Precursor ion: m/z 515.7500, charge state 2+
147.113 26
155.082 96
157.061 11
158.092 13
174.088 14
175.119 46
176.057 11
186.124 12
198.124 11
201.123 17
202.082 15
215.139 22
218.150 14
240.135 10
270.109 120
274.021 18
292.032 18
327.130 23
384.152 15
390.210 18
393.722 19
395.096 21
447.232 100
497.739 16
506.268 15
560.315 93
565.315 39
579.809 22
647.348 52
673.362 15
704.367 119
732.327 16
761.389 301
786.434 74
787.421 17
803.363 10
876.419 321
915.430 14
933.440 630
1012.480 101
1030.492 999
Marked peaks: 175.12 [y1 +R] | 390.21 [y4 +SGA] | 447.23 [y5 +G] | 560.32 [y6 +L] | 647.35 [y7 +S] | 704.37 [y8 +G] | 761.39 [y9 +G] | 876.42 [y10 +D] | 933.44 [y11 +G] | 155.08 [b2 +PG] | 270.11 [b3 +D] | 327.13 [b4 +G] | 384.15 [b5 +G] | 158.09 [y1-NH3] | 915.43 [y11-H2O] | 1030.49 [p] | 201.12 [int SL] | 202.08 [int GGS]
Top candidate: PGDGGSLGSGAR, probability 90%
Modified residues: none; Molecular formula: C40H67N15O17; Precursor error: +1.5 ppm; Bond coverage: 9 of 11; Neutral mass: 1029.485 Da; Residues the ladder does not order: S9-A11

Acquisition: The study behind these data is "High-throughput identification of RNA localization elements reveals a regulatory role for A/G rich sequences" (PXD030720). The sample was sourced from Mus musculus. Experimental condition: material: RNA pull-down eluate from differentiated neuronal cell lysate; extract: desthiobiotinylated RNA affinity purification. Proteolysis: trypsin. Analysis was carried out on Q Exactive HF. Fragment m/z values are singly charged equivalents where a charge could be assigned, and as recorded otherwise.